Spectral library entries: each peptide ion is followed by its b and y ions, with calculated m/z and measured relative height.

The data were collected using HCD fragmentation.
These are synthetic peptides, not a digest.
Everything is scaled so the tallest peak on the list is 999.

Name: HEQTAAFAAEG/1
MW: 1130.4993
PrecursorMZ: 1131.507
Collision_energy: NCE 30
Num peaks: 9
267.109 569 b2
395.167 350 b3
496.215 340 b4
567.252 619 b5
638.289 999 b6
785.358 669 b7
856.395 679 b8
927.432 410 b9
1056.474 360 b10

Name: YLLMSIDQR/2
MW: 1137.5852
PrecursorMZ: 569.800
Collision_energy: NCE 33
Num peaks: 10
175.119 60 y1
277.155 839 b2
303.178 669 y2
390.239 170 b3
418.204 70 y3
531.289 90 y4
618.321 619 y5
749.361 719 y6
862.445 999 y7
975.529 90 y8

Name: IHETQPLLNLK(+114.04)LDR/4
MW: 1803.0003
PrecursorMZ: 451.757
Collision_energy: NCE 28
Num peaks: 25
175.119 140 y1
251.150 230 b2
290.146 130 y2
305.153 100 b5++
323.188 60 y4++
353.680 90 b6++
379.730 130 y5++
380.193 160 b3
399.243 120 y9+++
403.230 440 y3
410.222 20 b7++
436.751 140 y6++
481.241 250 b4
493.293 280 y7++
549.835 60 y8++
580.327 10 b10++
598.362 999 y9++
609.299 410 b5
645.368 260 y4
706.352 20 b6
758.452 180 y5
819.436 40 b7
872.495 270 y6
985.579 250 y7
1098.663 50 y8

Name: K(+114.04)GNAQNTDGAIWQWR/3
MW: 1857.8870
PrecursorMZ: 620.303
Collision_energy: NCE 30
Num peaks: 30
175.119 70 y1
245.132 10 y3++
300.167 40 b2
307.156 30 b5++
338.172 60 y4++
361.198 150 y2
364.178 30 b6++
394.714 60 y5++
414.210 50 b3
414.702 40 b7++
430.232 10 y6++
472.215 50 b8++
485.247 100 b4
489.257 270 y3
500.726 40 b9++
536.244 50 b10++
613.305 190 b5
675.336 999 y4
727.348 110 b6
788.420 400 y5
828.396 30 b7
859.457 80 y6
916.479 320 y7
943.423 20 b8
1000.444 30 b9
1031.506 220 y8
1071.481 160 b10
1132.553 60 y9
1184.565 50 b11
1246.596 20 y10

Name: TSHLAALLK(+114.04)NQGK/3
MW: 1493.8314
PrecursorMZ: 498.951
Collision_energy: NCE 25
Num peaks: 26
147.113 90 y1
189.087 70 b2
204.134 200 y2
326.146 90 b3
332.193 100 y3
344.690 250 y5++
347.698 90 b7++
401.233 400 y6++
404.240 50 b8++
439.230 100 b4
446.236 599 y4
457.775 110 y7++
510.267 140 b5
525.309 150 b9++
528.812 70 y9++
581.304 719 b6
585.354 50 y10++
646.359 70 b11++
653.883 220 y11++
674.870 40 b12++
688.374 869 y5
694.388 999 b7
697.399 50 y12++
801.458 330 y6
807.472 270 b8
914.542 40 y7

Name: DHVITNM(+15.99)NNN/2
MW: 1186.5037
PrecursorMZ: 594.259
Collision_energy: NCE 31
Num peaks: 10
133.061 180 y1
247.104 170 y2
253.093 829 b2
352.162 999 b3
414.189 130 b7++
465.246 400 b4
566.293 130 b5
680.336 190 b6
827.372 120 b7
941.415 160 b8

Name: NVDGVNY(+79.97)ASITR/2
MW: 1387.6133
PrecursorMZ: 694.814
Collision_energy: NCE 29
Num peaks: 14
175.119 160 y1
214.119 330 b2
276.167 140 y2
329.146 70 b3
386.167 110 b4
452.700 50 y7++
476.283 130 y4
547.320 220 y5
588.258 60 y10++
790.349 170 y6
904.392 679 y7
1003.461 110 y8
1060.482 480 y9
1175.509 999 y10

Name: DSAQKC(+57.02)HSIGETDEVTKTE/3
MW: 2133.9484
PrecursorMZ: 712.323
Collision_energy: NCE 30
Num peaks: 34
148.060 380 y1
203.066 260 b2
249.108 709 y2
274.103 100 b3
377.203 340 y3
402.162 160 b4
414.177 450 b7++
457.693 999 b8++
478.251 430 y4
514.235 170 b9++
530.257 60 b5
542.746 140 b10++
577.319 170 y5
607.267 230 b11++
611.296 70 y11++
657.791 150 b12++
690.288 170 b6
715.304 430 b13++
779.826 599 b14++
803.357 90 y14++
821.389 200 y7
827.346 190 b7
829.360 220 b15++
867.404 70 y15++
879.884 180 b16++
914.378 140 b8
922.436 220 y8
943.931 80 b17++
966.952 80 y17++
994.455 70 b18++
1027.463 140 b9
1051.479 70 y9
1108.500 350 y10
1221.584 60 y11

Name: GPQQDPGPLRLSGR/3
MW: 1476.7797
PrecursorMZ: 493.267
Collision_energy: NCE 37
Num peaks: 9
155.081 60 b2
175.119 20 y1
283.140 10 b3
399.751 20 y7++
428.262 30 y8++
432.257 20 y4
476.788 999 y9++
598.331 20 y11++
662.360 30 y12++